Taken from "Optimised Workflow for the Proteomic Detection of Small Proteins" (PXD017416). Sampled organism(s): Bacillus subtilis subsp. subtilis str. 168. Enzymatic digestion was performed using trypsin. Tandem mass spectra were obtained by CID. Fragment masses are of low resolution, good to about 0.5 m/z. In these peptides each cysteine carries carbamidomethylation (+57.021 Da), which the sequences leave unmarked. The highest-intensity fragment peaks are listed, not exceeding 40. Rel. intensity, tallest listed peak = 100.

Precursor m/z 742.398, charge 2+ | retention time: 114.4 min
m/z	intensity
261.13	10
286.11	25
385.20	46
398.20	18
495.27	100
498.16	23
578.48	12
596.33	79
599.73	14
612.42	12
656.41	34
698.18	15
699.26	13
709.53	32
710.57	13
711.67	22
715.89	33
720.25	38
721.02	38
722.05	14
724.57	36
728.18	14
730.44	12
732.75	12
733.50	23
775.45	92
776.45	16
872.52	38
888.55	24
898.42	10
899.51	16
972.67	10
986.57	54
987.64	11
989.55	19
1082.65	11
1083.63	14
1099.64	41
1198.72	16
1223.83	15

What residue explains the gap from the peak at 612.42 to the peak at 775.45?
The gap amounts to 163.03; the matching residue is tyrosine (Y) at residue mass 163.06.

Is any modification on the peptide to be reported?
Yes (carbamylation on the N-terminus).

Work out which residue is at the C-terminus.
Residue: lysine (K).

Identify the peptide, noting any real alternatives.
[Carbamyl]-EIVLNYLTPHNK
Estimated confidence: 90%

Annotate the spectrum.
m/z 261.13: y2
m/z 286.11: b2
m/z 385.20: b3
m/z 398.20: y3
m/z 495.27: y4
m/z 596.33: y5
m/z 612.42: b5
m/z 656.41: y11(2+)
m/z 709.53: y6
m/z 710.57: y6+i
m/z 733.50: p-H2O(2+)
m/z 775.45: b6
m/z 776.45: b6+i
m/z 872.52: y7
m/z 888.55: b7
m/z 986.57: y8
m/z 987.64: y8+i
m/z 989.55: b8
m/z 1082.65: y9-NH3
m/z 1099.64: y9
m/z 1198.72: y10
m/z 1223.83: b10

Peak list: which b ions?
b2, b3, b5, b6, b7, b8 and b10.

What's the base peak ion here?
At m/z 495.27 the ion is y4, which denotes the last 4 residues (PHNK), charge 1+.

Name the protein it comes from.
Nitrate reductase alpha chain (narG, P42175), residues 1076 to 1087.

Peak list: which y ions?
y2, y3, y4, y5, y6, y7, y8, y9, y10 and y11.